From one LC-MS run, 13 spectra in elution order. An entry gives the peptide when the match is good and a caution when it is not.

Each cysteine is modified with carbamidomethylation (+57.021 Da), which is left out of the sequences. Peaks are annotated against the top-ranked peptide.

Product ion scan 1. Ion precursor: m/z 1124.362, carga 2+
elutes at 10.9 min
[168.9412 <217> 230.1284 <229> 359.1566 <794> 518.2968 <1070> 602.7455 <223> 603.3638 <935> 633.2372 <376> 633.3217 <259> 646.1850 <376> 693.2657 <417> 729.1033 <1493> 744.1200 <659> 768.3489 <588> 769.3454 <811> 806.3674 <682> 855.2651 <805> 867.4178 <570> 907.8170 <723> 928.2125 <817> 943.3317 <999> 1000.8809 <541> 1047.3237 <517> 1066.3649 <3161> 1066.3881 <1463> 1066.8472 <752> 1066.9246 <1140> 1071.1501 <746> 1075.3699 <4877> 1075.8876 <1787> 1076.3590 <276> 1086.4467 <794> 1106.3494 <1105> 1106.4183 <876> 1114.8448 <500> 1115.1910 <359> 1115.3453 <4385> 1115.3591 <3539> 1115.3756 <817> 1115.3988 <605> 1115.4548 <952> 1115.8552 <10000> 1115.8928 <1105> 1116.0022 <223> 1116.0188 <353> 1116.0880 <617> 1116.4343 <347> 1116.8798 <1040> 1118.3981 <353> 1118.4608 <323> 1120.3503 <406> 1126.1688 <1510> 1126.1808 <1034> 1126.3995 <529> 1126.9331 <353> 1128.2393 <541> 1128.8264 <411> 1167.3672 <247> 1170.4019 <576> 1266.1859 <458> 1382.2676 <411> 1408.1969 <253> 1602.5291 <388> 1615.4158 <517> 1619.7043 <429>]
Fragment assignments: no assignments
Rank 1: unknown

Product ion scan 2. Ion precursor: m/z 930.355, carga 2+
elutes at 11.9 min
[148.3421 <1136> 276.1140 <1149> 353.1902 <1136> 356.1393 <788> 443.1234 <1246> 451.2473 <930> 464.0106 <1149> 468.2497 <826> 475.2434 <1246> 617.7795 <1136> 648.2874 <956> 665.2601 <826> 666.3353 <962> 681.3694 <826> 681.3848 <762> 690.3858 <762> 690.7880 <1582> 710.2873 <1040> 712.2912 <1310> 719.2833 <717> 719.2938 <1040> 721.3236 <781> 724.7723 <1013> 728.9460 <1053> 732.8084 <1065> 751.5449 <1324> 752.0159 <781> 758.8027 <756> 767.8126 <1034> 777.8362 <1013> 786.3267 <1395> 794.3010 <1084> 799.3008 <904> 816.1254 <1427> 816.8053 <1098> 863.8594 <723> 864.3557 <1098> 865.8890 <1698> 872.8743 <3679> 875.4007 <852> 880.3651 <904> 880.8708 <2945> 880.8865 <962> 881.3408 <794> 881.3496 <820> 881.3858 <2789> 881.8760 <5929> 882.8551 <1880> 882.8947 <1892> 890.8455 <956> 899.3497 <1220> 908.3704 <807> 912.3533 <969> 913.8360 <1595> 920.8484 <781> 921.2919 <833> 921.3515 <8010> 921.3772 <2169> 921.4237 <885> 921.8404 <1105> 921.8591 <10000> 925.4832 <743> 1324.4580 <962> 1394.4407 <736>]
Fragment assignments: y4 (468.2497) | y6 (681.3694) | b3 (276.1140) | b4 (443.1234) | y3-18 (353.1902) | y14-98(2+) (786.3267) | p-98(2+) (880.3651) | p-17(2+) (920.8484) | p-98(2+) iso1 (880.8708) | p-17(2+) iso1 (921.3515)
Rank 1: STSS(ph)ETDCNDNVPSHK selected as M+2
Conf.: 15%
Runners-up: STSSET(ph)DCNDNVPSHK selected as M+2 (confidence 15%); S(ph)TSSETDCNDNVPSHK selected as M+2 (confidence 15%); STS(ph)SETDCNDNVPSHK selected as M+2 (confidence 5%)

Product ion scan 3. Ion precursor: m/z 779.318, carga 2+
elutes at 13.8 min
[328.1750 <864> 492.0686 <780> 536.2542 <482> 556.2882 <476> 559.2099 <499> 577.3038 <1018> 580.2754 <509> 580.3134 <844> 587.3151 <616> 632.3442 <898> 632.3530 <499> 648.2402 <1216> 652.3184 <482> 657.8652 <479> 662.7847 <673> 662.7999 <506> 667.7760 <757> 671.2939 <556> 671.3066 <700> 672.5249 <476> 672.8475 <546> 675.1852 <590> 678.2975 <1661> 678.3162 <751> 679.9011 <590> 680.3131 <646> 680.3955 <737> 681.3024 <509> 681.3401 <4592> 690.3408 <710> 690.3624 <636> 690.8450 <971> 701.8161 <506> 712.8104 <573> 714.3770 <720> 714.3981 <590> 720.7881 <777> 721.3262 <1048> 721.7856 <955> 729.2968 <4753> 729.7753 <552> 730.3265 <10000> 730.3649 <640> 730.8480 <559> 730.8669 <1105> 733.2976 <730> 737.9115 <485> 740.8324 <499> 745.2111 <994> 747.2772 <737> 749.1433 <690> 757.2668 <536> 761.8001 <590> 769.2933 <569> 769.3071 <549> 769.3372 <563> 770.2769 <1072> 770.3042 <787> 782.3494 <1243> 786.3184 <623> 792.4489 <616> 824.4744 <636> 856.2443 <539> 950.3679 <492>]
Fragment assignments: y7 (782.3494) | y6-98 (587.3151) | b6-98 (678.2975) | p-98(2+) (730.3265) | p-18(2+) (770.3042)
Rank 1: S(ph)RVSVS(ph)PGRTS(ph)GK
Conf.: 35%
Runners-up: S(ph)RVSVS(ph)PGRT(ph)SGK (confidence 15%)

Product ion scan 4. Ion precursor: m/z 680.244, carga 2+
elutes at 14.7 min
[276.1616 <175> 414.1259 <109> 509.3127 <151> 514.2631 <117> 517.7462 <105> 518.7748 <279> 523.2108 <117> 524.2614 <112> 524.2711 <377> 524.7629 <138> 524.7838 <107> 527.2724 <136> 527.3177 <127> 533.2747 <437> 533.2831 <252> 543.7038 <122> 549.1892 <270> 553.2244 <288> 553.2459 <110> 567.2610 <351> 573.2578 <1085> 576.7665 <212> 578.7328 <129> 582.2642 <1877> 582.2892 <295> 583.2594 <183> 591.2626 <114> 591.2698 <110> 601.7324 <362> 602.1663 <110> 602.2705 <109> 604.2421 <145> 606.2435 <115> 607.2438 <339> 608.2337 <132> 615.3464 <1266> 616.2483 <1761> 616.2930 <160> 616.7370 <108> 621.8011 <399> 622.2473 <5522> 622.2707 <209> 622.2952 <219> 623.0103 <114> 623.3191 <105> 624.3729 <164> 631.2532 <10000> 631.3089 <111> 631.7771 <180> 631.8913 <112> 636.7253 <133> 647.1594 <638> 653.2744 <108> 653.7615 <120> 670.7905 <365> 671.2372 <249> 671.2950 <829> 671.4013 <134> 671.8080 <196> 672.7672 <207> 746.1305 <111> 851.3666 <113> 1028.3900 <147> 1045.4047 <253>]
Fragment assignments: y2 (276.1616) | y5 (615.3464) | y8(2+) (553.2244) | y9(2+) (636.7253) | y7-98 (851.3666) | b5-98 (647.1594) | p-98(2+) (631.2532) | p-18(2+) (671.2372)
Rank 1: SS(ph)RS(ph)S(ph)PELTR
Conf.: 40%
Runners-up: S(ph)SRS(ph)S(ph)PELTR (confidence 10%)

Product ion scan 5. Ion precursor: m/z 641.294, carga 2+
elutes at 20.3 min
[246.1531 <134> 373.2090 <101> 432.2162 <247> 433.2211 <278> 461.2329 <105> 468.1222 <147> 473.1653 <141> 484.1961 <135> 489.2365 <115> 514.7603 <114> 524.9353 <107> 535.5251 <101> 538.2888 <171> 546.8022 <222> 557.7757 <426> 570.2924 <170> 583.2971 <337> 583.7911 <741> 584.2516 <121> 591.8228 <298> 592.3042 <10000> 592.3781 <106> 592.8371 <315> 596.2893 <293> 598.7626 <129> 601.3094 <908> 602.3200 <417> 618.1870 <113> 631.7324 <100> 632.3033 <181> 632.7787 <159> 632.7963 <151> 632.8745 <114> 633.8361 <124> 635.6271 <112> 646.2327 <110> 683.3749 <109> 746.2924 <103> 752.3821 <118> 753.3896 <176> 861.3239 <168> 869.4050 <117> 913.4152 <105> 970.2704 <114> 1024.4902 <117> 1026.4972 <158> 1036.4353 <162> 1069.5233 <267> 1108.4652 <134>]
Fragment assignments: y2 (246.1531) | y4 (432.2162) | y9 (1024.4902) | b5 (570.2924) | b6 (683.3749) | b9 (1036.4353) | y10-17(2+) (584.2516) | b7-98 (752.3821) | p-98(2+) (592.3042) | p-17(2+) (632.7787)
Rank 1: PCGVRLS(ph)GEAR
Conf.: 30%
Runners-up: none found

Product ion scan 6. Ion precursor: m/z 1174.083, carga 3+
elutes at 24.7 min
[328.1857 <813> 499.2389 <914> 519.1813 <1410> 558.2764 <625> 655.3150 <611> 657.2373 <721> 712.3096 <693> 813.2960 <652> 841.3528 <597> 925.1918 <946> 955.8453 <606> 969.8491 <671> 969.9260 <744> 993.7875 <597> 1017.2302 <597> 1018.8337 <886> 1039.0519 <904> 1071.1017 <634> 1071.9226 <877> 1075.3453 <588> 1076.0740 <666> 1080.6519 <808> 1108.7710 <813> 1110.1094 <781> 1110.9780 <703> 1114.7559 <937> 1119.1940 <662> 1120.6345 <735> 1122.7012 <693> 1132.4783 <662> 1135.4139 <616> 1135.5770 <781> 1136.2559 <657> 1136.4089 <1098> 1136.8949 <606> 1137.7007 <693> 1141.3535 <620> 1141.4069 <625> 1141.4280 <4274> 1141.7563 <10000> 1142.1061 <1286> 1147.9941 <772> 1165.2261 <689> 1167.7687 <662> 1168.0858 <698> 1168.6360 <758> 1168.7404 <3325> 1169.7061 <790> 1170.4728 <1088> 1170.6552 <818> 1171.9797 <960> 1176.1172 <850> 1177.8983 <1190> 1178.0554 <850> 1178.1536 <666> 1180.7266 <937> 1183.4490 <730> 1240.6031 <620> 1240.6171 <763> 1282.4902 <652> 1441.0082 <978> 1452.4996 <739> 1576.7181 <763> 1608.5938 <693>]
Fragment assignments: y3 (519.1813) | y16(2+) (1075.3453) | b3 (328.1857) | b18(2+) (1135.4139) | b7-98 (712.3096) | b8-98 (841.3528) | b9-98(2+) (499.2389) | p-98(3+) (1141.4280) | p-18(3+) (1168.0858) | p-98(3+) iso1 (1141.7563)
Rank 1: VLDEEGS(ph)EREFDEDS(ph)DEKEEEEDTY(ph)EK
Conf.: 45%
Runners-up: VLDEEGS(ph)EREFDEDSDEKEEEEDT(ph)Y(ph)EK (confidence 10%)

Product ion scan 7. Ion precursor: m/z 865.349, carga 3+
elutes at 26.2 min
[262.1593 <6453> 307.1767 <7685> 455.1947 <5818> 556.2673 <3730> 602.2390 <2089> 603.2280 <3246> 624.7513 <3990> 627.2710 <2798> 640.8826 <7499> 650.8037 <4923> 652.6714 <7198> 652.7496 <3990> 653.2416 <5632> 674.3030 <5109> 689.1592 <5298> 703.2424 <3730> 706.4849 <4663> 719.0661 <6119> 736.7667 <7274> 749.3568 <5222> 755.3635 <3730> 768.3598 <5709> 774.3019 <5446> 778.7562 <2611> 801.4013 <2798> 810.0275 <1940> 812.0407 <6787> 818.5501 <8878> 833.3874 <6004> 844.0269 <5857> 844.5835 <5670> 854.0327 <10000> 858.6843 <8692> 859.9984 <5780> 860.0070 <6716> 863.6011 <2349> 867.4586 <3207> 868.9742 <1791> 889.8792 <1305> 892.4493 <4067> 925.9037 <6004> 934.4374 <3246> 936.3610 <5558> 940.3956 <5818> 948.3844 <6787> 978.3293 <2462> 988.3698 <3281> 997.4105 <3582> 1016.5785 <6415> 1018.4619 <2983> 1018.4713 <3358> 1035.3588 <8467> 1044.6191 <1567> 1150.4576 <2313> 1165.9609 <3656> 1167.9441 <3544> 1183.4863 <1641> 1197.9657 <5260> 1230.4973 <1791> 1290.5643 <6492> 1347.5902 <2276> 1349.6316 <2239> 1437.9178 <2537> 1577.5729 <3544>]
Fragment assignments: y4 (602.2390) | y8 (978.3293) | y9 (1035.3588) | y23(2+) (1197.9657) | b6 (556.2673) | b10 (1018.4619) | b13 (1290.5643) | b14 (1347.5902) | b14(2+) (674.3030) | y14-17(2+) (736.7667)
Rank 1: KAPGSDPFMSSGQGPN(deam)GGM(ox)GDPY(ph)SR
Conf.: 85%
Runners-up: none found
Source protein: AT-rich interactive domain-containing protein 1A (ARID1A, O14497); Location: 1238-1262

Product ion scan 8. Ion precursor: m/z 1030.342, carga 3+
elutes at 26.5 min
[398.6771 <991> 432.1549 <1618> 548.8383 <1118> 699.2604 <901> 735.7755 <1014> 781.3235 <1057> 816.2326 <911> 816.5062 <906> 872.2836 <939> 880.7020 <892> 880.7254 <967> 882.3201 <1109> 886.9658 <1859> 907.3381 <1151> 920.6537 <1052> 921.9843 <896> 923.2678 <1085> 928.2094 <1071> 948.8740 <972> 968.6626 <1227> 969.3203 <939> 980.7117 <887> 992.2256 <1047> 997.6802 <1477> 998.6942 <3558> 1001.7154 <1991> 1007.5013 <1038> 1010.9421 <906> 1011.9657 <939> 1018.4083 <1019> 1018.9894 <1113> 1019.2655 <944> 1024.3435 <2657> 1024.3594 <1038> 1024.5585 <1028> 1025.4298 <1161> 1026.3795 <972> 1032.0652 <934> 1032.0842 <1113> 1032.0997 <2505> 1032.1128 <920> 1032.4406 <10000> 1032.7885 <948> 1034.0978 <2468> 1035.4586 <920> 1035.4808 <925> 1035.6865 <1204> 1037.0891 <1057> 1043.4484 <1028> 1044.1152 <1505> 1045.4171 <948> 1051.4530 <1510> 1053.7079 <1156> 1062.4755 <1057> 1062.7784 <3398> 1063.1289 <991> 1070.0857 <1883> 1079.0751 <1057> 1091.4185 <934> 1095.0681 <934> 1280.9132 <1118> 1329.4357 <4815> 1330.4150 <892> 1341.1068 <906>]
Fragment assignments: y11(2+) (735.7755) | y19(2+) (1280.9132) | y20(2+) (1329.4357) | b4 (432.1549) | p-98(3+) (997.6802) | p-18(3+) (1024.3435)
Rank 1: EGMNPSY(ph)DEY(ph)ADSDEDQHDAY(ph)LER
Conf.: 25%
Runners-up: EGMNPSY(ph)DEYADS(ph)DEDQHDAY(ph)LER (confidence 10%); EGMNPSYDEY(ph)ADS(ph)DEDQHDAY(ph)LER (confidence 5%)

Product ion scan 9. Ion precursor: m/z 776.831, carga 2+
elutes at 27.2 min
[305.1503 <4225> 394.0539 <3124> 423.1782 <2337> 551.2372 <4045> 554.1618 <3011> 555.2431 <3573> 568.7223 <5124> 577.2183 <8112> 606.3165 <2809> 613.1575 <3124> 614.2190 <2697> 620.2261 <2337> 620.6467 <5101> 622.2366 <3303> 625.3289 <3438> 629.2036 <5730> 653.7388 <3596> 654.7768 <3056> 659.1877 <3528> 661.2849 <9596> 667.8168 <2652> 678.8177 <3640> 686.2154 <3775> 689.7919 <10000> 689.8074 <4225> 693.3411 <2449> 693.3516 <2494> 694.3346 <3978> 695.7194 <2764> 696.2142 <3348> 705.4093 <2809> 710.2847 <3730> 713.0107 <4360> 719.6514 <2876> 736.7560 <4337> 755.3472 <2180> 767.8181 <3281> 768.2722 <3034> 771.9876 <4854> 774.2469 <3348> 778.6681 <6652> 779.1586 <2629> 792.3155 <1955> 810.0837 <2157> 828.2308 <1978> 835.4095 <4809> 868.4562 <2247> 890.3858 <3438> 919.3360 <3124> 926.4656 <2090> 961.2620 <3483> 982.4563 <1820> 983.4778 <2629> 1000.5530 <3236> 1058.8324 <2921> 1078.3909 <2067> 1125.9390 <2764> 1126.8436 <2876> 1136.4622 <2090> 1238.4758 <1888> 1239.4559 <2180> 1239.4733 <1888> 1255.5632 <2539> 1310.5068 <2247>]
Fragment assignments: y5 (625.3289) | y12(2+) (661.2849) | y13(2+) (689.7919) | b6 (629.2036) | b7 (686.2154) | b12 (1238.4758) | b5-18 (554.1618) | b14-18(2+) (710.2847) | p-18(2+) (767.8181) | b12 iso1 (1239.4733)
Rank 1: SSGPY(ph)GGGGQYFAKP
Conf.: 30%
Runners-up: none found

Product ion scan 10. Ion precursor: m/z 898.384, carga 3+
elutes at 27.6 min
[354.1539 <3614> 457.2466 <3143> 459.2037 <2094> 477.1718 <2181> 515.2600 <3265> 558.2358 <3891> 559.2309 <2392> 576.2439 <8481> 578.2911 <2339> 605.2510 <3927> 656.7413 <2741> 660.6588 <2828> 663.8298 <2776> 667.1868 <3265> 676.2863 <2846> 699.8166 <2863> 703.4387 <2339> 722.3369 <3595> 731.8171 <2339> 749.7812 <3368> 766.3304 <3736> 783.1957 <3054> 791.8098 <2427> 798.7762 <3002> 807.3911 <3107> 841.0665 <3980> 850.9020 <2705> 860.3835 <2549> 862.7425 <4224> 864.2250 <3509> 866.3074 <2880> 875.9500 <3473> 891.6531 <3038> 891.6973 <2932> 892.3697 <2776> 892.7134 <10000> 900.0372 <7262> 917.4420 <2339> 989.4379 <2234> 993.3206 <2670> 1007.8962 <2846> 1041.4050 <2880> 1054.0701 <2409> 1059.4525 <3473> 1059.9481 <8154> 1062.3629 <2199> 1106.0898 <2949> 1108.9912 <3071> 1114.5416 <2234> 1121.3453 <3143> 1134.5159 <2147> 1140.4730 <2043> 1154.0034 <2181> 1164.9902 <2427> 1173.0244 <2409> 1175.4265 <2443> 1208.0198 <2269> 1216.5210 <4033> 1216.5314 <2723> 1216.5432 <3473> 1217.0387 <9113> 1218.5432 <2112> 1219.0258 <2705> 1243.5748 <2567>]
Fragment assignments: y10 (1114.5416) | y11 (1243.5748) | y14(2+) (807.3911) | y15(2+) (850.9020) | y18(2+) (1059.4525) | y19(2+) (1108.9912) | y20(2+) (1173.0244) | y21(2+) (1216.5314) | b4 (477.1718) | b5 (576.2439) | b8 (993.3206) | y21-17(2+) (1208.0198) | b5-18 (558.2358) | b9-18 (1062.3629) | b10-18 (1175.4265) | p-18(3+) (892.3697) | p-17(3+) (892.7134) | y18(2+) iso1 (1059.9481)
Rank 1: TCSQVSSY(ph)SLEQESN(deam)GEIEHVTK
Conf.: 35%
Runners-up: none found

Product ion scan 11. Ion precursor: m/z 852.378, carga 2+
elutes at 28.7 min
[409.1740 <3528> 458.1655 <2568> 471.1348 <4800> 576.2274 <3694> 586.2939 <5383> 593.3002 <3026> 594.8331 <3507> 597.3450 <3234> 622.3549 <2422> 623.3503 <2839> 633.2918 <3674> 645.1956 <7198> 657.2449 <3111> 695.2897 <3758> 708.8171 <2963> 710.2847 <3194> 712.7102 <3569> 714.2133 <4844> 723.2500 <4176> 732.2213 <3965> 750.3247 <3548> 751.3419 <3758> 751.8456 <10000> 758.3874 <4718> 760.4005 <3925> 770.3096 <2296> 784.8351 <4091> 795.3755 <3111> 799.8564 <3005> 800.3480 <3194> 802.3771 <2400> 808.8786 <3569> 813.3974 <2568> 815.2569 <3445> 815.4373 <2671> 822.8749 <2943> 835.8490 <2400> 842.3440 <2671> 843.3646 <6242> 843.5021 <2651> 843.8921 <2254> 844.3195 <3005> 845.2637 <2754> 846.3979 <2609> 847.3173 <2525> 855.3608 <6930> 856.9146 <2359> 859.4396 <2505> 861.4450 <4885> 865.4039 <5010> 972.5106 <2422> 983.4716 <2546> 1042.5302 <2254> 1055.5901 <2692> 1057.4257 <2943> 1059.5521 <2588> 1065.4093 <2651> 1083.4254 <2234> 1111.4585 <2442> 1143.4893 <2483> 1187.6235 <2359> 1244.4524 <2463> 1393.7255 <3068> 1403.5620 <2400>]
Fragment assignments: y6 (758.3874) | y7 (859.4396) | y8 (972.5106) | y9 (1059.5521) | y10 (1187.6235) | y12(2+) (751.3419) | b5 (645.1956) | b6 (732.2213) | b9 (1083.4254) | b12(2+) (750.3247) | b13(2+) (799.8564) | y9-17 (1042.5302) | b6-18 (714.2133) | b9-18 (1065.4093) | p-18(2+) (843.3646)
Rank 1: DSAY(ph)QSITHYRPVS
Conf.: 99%
Runners-up: none found
Source protein: Emerin (EMD, P50402); Location: 158-171

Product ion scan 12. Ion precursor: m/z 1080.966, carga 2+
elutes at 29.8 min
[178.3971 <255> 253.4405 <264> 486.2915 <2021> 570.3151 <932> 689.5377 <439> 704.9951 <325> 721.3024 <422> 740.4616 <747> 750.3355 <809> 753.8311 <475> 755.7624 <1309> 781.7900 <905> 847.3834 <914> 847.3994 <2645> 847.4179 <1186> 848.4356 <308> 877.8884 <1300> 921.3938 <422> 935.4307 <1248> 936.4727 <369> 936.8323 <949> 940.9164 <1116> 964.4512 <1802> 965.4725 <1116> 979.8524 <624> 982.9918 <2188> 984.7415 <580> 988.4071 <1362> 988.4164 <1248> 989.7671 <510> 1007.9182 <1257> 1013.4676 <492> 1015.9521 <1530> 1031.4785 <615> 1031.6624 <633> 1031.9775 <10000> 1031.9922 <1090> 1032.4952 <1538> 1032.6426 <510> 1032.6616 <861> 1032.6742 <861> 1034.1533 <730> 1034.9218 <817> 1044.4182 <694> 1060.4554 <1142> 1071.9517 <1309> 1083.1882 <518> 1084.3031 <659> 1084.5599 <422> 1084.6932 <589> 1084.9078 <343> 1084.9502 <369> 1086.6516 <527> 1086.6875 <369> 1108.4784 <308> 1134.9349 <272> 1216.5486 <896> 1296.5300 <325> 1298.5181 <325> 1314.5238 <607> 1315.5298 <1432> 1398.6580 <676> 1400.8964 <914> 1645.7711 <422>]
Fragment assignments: y4 (486.2915) | y6 (750.3355) | y7 (847.3994) | y9 (1031.4785) | b12 (1314.5238) | b18(2+) (1007.9182) | y9-18 (1013.4676) | b10-98 (1032.4952) | b12-98 (1216.5486) | b12-18 (1296.5300) | p-98(2+) (1031.9775) | p-18(2+) (1071.9517)
Rank 1: VSPSKS(ph)PSLS(ph)PSPPS(ph)PLEK
Conf.: 20%
Runners-up: VS(ph)PSKS(ph)PSLSPSPPS(ph)PLEK (confidence 10%); VS(ph)PSKSPSLS(ph)PSPPS(ph)PLEK (confidence 5%)

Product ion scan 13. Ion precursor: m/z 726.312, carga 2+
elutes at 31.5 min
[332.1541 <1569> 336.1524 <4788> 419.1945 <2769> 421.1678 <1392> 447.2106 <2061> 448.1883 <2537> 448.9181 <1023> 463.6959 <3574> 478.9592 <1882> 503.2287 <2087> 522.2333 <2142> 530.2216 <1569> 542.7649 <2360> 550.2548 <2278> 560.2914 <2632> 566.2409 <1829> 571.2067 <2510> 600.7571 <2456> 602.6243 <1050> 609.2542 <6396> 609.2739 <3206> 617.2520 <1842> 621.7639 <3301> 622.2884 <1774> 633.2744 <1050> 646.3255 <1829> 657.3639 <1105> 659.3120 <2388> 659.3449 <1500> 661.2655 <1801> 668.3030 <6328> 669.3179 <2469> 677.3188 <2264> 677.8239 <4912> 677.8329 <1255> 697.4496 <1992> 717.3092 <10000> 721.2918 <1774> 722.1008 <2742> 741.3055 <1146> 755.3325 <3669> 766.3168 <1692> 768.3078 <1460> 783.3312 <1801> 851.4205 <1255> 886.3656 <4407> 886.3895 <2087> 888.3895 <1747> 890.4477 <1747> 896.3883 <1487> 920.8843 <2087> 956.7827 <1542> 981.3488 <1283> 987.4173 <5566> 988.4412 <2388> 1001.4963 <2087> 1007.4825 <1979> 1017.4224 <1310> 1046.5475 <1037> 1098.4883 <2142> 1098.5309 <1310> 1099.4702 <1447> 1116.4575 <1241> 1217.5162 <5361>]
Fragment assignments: y6 (668.3030) | y7 (755.3325) | y8 (886.3656) | y9 (987.4173) | y10 (1116.4575) | y11 (1217.5162) | y11(2+) (609.2542) | b3 (336.1524) | b5 (566.2409) | y7-98 (657.3639) | b7-18 (766.3168) | p-98(2+) (677.3188) | p-18(2+) (717.3092) | int. MSSL (419.1945)
Rank 1: SFTETMSSLS(ph)PGK
Conf.: 95%
Runners-up: none found
Source protein: MYG1 exonuclease (MYG1, Q9HB07); Location: 111-123

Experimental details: The sample was sourced from Homo sapiens. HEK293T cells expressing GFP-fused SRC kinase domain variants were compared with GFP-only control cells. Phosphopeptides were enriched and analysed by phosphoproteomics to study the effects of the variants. Recorded for this sample: strain: HEK293T; material: cell lysate; extract: TiO2 phosphopeptide enrichment. Peptides were produced with trypsin as the protease.